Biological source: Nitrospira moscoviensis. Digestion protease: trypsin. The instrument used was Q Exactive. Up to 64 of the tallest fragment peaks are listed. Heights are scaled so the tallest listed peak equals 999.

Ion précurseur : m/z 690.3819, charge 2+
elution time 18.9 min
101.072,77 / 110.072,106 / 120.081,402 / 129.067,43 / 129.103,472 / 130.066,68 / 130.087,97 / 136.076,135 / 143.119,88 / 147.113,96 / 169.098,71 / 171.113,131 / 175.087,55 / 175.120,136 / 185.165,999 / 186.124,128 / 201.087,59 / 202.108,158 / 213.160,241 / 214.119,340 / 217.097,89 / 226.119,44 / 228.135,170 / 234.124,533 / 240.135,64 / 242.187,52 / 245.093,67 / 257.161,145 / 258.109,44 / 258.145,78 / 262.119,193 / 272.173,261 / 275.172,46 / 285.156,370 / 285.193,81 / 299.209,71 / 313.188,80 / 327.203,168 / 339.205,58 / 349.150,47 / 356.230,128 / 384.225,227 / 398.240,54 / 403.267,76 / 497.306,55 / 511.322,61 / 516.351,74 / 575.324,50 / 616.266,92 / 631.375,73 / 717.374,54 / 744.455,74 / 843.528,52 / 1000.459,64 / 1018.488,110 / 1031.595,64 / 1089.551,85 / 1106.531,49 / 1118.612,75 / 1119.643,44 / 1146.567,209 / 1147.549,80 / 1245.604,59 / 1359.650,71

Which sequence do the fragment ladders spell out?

Precursor m/z 690.3819 at 2+ works out to 1378.749 Da neutral mass.

From a start of water plus a proton (19.018), the y ions read from the C-terminal end:
y1 147.113: +128.095 = K
y2 275.172: +128.059 = Q
y3 403.267: +128.095 = K
y4 516.351: +113.084 = L/I
y5 631.375: +115.024 = D
y6 744.455: +113.080 = L/I
y7 843.528: +99.073 = V
y9 1031.595: +188.067 = possibly G + M, or S + T (order not shown)
How far from the last y ion to MH+? 348.16 = an open gap

With a proton (1.007) as the starting point, the b ladder from the N-terminus reads:
b2 262.119: +261.112 = possibly F + N (order not shown)
b3 349.150: +87.031 = S

Putting the steps together: [gap 261.112]S[gap 188.067]VLDLKQK. This is not a full sequence. L is written for L/I.

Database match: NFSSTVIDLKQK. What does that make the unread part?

The gap of 261.112 is NF, calculated 261.111.
The gap of 188.067 is ST, calculated 188.080.
Total: 1378.746 Da calculated, 1378.749 Da from the precursor.

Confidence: 99%
Ion assignments: 101.07 [immonium Q] | 120.08 [immonium F] | 129.10 [y1-H2O] | 130.09 [y1-NH3] | 147.11 [y1] | 234.12 [a2] | 245.09 [b2-NH3] | 257.16 [y2-H2O] | 258.15 [y2-NH3] | 262.12 [b2] | 275.17 [y2] | 349.15 [b3] | 403.27 [y3] | 516.35 [y4] | 631.38 [y5] | 744.46 [y6] | 843.53 [y7] | 1031.60 [y9]